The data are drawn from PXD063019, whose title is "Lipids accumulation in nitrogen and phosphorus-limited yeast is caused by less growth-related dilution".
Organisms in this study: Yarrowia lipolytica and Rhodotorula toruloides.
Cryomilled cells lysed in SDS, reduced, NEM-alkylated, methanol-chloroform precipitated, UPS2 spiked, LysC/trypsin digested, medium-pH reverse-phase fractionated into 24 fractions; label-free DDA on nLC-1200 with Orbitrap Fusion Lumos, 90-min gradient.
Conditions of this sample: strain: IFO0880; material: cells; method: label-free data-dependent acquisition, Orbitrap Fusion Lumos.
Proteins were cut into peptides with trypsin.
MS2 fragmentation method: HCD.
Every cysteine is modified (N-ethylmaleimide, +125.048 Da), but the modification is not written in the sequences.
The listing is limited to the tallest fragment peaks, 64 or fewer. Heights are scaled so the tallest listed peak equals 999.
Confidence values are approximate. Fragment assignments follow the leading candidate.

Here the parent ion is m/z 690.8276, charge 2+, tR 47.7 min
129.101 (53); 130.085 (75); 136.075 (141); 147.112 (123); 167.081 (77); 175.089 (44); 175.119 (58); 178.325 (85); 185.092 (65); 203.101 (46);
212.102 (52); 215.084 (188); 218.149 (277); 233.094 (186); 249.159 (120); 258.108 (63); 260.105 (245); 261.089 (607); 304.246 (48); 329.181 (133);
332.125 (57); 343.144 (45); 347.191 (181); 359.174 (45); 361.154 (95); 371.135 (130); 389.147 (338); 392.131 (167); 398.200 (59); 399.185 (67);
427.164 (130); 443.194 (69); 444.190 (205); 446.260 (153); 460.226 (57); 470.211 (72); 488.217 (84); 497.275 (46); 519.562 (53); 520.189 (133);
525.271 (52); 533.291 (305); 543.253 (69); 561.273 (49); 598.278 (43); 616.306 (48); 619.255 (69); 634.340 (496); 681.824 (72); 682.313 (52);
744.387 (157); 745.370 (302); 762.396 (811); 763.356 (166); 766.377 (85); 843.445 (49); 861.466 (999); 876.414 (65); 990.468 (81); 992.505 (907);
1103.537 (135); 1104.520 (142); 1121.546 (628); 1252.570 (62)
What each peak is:
129.101 → y1-H2O
130.085 → y1-NH3
147.112 → y1
218.149 → y2
233.094 → internal ME-CO
260.105 → b3
261.089 → internal ME
329.181 → y3-H2O
332.125 → internal AME
347.191 → y3
359.174 → internal MVQ
361.154 → a4
371.135 → b4-H2O
389.147 → b4
392.131 → internal MEM
446.260 → y4
488.217 → internal EMVQ
520.189 → b5
533.291 → y5
561.273 → y10++
619.255 → b6
634.340 → y6
681.824 → precursor-H2O++
682.313 → precursor-NH3++
744.387 → y7-H2O
745.370 → y7-NH3
762.396 → y7
843.445 → y8-H2O
861.466 → y8
992.505 → y9
1103.537 → y10-H2O
1104.520 → y10-NH3
1121.546 → y10
Call: GAMEMVQTSVEAK
Reliability: very strong
Alternative assignments: none in contention
Elemental formula: C56H97N15O21S2
Theoretical neutral mass: 1379.6425 Da
Mass error: -1.3 ppm
Explained intensity: 77%
Cleavages seen: 10 of 12
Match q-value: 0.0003
Order not shown by the fragments: G1-M3